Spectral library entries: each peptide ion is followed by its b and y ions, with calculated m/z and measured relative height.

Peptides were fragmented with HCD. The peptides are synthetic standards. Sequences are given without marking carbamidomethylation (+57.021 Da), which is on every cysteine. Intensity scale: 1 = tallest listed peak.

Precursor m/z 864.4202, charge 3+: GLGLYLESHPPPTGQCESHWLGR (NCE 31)
171.113: 0.160 "b_2"
175.119: 0.100 "y_1"
228.134: 0.300 "b_3"
232.140: 0.080 "y_2"
341.218: 0.070 "b_4"
345.224: 0.080 "y_3"
504.282: 0.030 "b_5"
531.304: 0.080 "y_4"
668.363: 0.050 "y_5"
714.328: 0.120 "y_12++"
755.395: 0.100 "y_6"
762.854: 0.570 "y_13++"
811.381: 1.000 "y_14++"
879.910: 0.020 "y_15++"
884.437: 0.060 "y_7"
923.426: 0.030 "y_16++"
970.499: 0.070 "b_9"
987.947: 0.060 "y_17++"
1044.468: 0.210 "y_8"
1126.021: 0.170 "y_19++"
1211.074: 0.090 "y_21++"
1229.548: 0.070 "y_10"
1427.648: 0.100 "y_12"
1524.701: 0.130 "y_13"
1621.754: 0.270 "y_14"

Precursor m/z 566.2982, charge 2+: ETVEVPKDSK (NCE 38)
147.113: 0.160 "y_1"
231.098: 0.110 "b_2"
234.145: 0.220 "y_2"
330.166: 0.090 "b_3"
349.172: 0.240 "y_3"
451.253: 0.030 "y_8++"
459.209: 0.040 "b_4"
477.267: 0.070 "y_4"
574.320: 1.000 "y_5"
673.388: 0.210 "y_6"
802.430: 0.160 "y_7"
901.499: 0.090 "y_8"

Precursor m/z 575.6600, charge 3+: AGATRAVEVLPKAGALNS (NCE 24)
106.050: 0.170 "y_1"
129.066: 0.020 "b_2"
200.103: 0.010 "b_3"
220.093: 0.230 "y_2"
314.182: 0.030 "b_7++"
333.177: 0.020 "y_3"
378.704: 0.200 "b_8++"
379.214: 0.300 "y_8++"
428.238: 0.610 "b_9++"
435.756: 0.060 "y_9++"
457.252: 0.010 "b_5"
484.780: 0.200 "b_10++"
485.290: 0.080 "y_10++"
528.289: 0.020 "b_6"
532.273: 0.010 "y_6"
627.357: 0.090 "b_7"
632.872: 0.010 "b_13++"
660.367: 0.010 "y_7"
661.383: 0.020 "b_14++"
696.902: 0.140 "b_15++"
753.444: 0.210 "b_16++"
756.400: 0.370 "b_8"
757.420: 1.000 "y_8"
798.957: 0.020 "y_16++"
810.465: 0.260 "b_17++"
827.468: 0.030 "y_17++"
855.468: 0.810 "b_9"
870.504: 0.060 "y_9"
968.552: 0.610 "b_10"
969.573: 0.260 "y_10"

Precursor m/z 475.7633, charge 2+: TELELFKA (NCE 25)
218.150: 0.140 "y_2"
231.098: 0.740 "b_2"
344.182: 0.080 "b_3"
360.718: 0.050 "y_6++"
365.218: 0.110 "y_3"
431.239: 0.020 "b_7++"
473.224: 0.070 "b_4"
478.302: 0.150 "y_4"
586.308: 0.050 "b_5"
607.345: 0.260 "y_5"
720.429: 1.000 "y_6"
733.377: 0.040 "b_6"
849.472: 0.100 "y_7"

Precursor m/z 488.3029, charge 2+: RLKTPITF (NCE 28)
166.086: 0.260 "y_1"
267.134: 1.000 "y_2"
270.192: 0.020 "b_2"
298.698: 0.170 "b_5++"
355.240: 0.480 "b_6++"
398.287: 0.090 "b_3"
405.763: 0.480 "b_7++"
477.271: 0.100 "y_4"
499.335: 0.240 "b_4"
578.318: 0.020 "y_5"
596.388: 0.020 "b_5"
709.472: 0.790 "b_6"
810.520: 0.050 "b_7"